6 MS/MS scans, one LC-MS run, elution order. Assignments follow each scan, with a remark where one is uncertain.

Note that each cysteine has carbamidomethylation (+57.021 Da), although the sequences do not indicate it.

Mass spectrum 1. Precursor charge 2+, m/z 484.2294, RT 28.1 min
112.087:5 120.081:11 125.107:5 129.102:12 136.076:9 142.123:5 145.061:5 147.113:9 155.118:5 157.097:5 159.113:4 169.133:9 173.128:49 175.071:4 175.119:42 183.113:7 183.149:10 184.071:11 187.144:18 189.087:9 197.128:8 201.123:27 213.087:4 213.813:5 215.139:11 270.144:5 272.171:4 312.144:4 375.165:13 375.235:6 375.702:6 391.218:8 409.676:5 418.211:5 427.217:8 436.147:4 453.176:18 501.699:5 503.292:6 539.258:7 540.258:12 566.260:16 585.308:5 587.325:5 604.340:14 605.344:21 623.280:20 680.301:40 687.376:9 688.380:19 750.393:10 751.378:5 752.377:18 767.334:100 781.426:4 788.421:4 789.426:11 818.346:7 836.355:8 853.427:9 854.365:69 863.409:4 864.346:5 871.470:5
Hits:
  LSSGGIM(diox)DR [very likely, 85%]
  another sequence or form [long shot, 15%]
Intensity explained: 54%
Order taken from the database: M7-D8
Matched peaks:
767.334,y7
854.365,y8
173.128,a2
175.119,y1
680.301,y6
201.123,b2
623.280,y5
453.176,y3
566.260,y4
375.165,y7-H2O^2+
836.355,y8-H2O
183.113,b2-H2O
270.144,b3-H2O
112.087,imm(R-NH3)
145.061,internal-SG
175.071,internal-SS
312.144,y5^2+
436.147,y3-NH3

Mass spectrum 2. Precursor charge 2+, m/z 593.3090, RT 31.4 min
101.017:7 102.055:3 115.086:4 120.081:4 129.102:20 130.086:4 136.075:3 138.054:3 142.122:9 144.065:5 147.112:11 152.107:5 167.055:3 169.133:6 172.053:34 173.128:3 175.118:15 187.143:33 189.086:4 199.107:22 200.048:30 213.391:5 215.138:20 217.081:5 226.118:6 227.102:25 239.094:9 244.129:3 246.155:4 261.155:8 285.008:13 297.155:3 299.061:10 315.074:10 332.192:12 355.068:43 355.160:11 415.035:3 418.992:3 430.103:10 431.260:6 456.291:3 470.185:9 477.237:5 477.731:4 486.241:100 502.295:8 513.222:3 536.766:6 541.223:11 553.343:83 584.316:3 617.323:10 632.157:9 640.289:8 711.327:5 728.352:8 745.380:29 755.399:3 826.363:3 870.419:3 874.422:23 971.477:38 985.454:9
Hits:
  LTPEQN(deam)AVANK [near certain, 99%]
Intensity explained: 53%
Order taken from the database: none
Matched peaks:
486.241,y9^2+
971.477,y9
187.143,a2
745.380,y7
227.102,internal-PE
874.422,y8
199.107,internal-TP
215.138,b2
129.102,y1-H2O
332.192,y3
355.160,internal-PEQ
147.112,y1
541.223,internal-PEQN(deam)A
617.323,y6
470.185,internal-PEQN(deam)
261.155,y2
728.352,y7-NH3
640.289,internal-PEQN(deam)AV
502.295,y5
536.766,y10^2+
431.260,y4
477.237,y9-H2O^2+
130.086,y1-NH3
477.731,y9-NH3^2+
244.129,y2-NH3
102.055,imm(E)

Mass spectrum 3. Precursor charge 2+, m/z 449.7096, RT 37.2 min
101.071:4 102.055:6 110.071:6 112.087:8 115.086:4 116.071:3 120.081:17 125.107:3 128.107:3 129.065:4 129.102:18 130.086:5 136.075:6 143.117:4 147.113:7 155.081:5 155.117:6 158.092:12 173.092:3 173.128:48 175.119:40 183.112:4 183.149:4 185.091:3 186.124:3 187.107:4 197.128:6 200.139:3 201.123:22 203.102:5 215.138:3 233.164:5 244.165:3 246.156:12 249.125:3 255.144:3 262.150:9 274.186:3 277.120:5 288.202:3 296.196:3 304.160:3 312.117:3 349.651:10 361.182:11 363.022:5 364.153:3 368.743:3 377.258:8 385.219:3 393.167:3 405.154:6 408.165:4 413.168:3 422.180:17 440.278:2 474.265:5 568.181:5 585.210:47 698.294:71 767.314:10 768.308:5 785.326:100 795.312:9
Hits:
  LSLM(diox)CSR [very likely, 90%]
Intensity explained: 65%
Order taken from the database: none
Matched peaks:
785.326,y6
698.294,y5
173.128,a2
585.210,y4
175.119,y1
201.123,b2
422.180,y3
158.092,y1-NH3
349.651,y5^2+
767.314,y6-H2O
262.150,y2
112.087,imm(R-NH3)
405.154,y3-NH3
277.120,internal-LM(diox)
568.181,y4-NH3
183.112,b2-H2O
249.125,internal-LM(diox)-CO
364.153,internal-SLM(diox)
296.196,b3-H2O
393.167,y6^2+

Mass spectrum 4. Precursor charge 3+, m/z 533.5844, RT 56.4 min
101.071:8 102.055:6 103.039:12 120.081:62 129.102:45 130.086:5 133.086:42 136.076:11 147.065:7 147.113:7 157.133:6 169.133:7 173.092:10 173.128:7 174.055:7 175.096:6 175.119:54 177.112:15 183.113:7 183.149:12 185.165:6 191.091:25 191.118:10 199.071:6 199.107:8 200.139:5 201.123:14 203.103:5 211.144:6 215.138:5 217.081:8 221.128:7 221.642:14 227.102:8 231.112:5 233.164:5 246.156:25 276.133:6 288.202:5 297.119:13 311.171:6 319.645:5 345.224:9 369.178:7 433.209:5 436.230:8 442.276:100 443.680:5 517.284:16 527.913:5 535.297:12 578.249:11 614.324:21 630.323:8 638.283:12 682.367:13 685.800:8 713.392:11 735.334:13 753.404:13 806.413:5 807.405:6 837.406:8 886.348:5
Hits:
  KVEDDFQVGDPVAR plus an aluminium ion in place of three protons (+23.958 Da), site not determined [very likely, 90%]
Matched peaks:
442.276,y4
120.081,imm(F)
175.119,y1
246.156,y2
191.091,b3^2+
614.324,y6
221.642,y4^2+
713.392,y7
345.224,y3
101.071,imm(Q)
369.178,internal-VGDP
276.133,internal-FQ
211.144,b2-NH3
443.680,b7^2+
527.913,prec-NH3^3+
886.348,b7

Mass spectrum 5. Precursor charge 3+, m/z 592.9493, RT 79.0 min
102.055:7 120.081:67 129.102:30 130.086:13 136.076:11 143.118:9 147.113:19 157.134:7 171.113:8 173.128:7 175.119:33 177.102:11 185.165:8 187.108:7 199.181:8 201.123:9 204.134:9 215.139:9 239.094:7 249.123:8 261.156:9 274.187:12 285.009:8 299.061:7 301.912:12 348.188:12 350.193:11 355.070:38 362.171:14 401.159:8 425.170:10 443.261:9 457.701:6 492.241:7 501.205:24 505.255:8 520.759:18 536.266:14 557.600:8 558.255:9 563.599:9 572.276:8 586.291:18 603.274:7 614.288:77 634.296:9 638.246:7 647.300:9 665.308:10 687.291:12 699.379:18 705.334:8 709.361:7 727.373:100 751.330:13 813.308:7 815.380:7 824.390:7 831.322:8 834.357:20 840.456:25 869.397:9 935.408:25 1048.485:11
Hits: unassigned

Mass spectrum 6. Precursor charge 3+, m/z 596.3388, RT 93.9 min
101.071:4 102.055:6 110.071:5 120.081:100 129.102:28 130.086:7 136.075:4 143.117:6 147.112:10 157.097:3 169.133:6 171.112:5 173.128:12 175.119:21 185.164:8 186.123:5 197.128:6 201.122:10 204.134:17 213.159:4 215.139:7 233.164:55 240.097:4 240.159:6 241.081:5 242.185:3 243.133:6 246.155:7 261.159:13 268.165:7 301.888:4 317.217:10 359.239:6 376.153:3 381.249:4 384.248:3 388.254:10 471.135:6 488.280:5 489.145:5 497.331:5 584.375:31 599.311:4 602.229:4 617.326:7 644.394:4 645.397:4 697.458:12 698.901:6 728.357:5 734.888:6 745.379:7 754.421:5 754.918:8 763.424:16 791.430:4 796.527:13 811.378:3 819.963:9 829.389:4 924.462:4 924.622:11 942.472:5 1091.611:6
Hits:
  FLEEDDIKVIPVALGK picked at isotope +1 [near certain, 99%]
Intensity explained: 71%
Order taken from the database: E4-I7, P11-V12
Matched peaks:
120.081,imm(F)
233.164,a2
584.375,y6
129.102,y1-H2O
204.134,y2
763.424,y14^2+
796.527,y8
261.159,b2
697.458,y7
924.622,y9
147.112,y1
388.254,y4
317.217,y3
819.963,y15^2+
185.164,internal-VI-CO
754.918,y14-NH3^2+
215.139,internal-LE-CO
268.165,internal-PVA
130.086,y1-NH3
102.055,imm(E)
197.128,internal-PV
243.133,internal-LE
143.117,internal-VA-CO
698.901,y13^2+
169.133,internal-PV-CO
489.145,internal-EEDD
171.112,internal-VA
754.421,y14-H2O^2+
186.123,y2-H2O
381.249,internal-IPVA
213.159,internal-VI
242.185,internal-IK

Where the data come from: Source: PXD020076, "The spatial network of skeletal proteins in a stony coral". Origin (species): Stylophora pistillata. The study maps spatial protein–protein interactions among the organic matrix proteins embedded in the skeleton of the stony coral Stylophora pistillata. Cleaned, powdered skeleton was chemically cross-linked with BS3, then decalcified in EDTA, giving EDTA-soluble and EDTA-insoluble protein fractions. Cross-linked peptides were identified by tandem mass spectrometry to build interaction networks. Bleached skeletal powder cross-linked with BS3 (5 or 10 mM), decalcified in 0.5 M EDTA into soluble and insoluble fractions, SDS-PAGE stacked, in-gel trypsin digestion; C18 reversed-phase LC-MS/MS on Q Exactive HF, cross-link search. Experimental condition: material: skeleton (cleaned skeletal powder); treatment: BS3 cross-linking; extract: EDTA-insoluble skeletal organic matrix. The enzyme used for digestion was trypsin. For these measurements the instrument was Q Exactive HF.